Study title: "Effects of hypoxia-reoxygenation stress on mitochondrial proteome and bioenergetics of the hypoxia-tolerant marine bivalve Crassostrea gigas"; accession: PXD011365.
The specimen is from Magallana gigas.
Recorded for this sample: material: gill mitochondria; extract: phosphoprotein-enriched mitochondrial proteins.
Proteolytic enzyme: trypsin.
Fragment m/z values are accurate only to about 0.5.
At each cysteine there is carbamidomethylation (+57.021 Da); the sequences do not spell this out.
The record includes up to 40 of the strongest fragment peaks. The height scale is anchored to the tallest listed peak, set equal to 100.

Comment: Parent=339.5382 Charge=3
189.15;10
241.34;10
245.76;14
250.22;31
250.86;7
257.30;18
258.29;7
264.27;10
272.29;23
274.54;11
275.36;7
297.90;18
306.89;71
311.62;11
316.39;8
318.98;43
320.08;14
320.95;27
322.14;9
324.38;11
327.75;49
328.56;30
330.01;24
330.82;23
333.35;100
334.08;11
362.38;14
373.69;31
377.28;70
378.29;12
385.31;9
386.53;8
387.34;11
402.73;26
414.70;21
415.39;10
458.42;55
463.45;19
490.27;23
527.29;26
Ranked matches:
1. TSKPIITEK | 0.99
Monoisotopic mass: 1015.5914 Da
Mass error: +1.4 ppm
Share of listed intensity explained: 29%
Cleavages seen: 4 of 8
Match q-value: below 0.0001
Neutral mass: 1015.593 Da
Stretches of unproven order: K3-I5, T7-K9
Peak labels: 377.28: y3, 458.42: y8++, 320.95: b6++, 527.29: b5, 490.27: y4, 414.70: y7++, 245.76: y4++, 378.29: y3 isotope, 189.15: b2, 264.27: b5++